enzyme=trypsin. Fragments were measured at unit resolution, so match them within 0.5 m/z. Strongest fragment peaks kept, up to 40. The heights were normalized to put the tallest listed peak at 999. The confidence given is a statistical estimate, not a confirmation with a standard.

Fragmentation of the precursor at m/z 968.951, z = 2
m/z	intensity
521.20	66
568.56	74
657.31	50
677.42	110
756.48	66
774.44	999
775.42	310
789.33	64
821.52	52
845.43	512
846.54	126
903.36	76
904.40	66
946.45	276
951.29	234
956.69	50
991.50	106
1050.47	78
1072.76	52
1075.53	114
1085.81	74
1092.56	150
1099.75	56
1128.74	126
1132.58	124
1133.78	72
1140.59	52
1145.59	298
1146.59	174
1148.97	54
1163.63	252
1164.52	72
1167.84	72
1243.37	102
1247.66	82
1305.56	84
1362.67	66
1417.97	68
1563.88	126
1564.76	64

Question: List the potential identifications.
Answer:
1. FIINSDDWTAPGVDDSGK: 0.99

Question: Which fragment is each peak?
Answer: [(521.20, "y5"), (677.42, "y7"), (756.48, "y8-H2O"), (774.44, "y8"), (775.42, "y8 iso1"), (845.43, "y9"), (846.54, "y9 iso1"), (946.45, "y10"), (991.50, "b8"), (1075.53, "b9-NH3"), (1092.56, "b9"), (1132.58, "y11"), (1145.59, "b10-H2O"), (1163.63, "b10"), (1164.52, "b10 iso1"), (1247.66, "y12"), (1362.67, "y13"), (1563.88, "y15"), (1564.76, "y15 iso1")]

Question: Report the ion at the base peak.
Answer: The identity of the m/z 774.44 peak is y8: the last 8 residues (PGVDDSGK), charge 1+.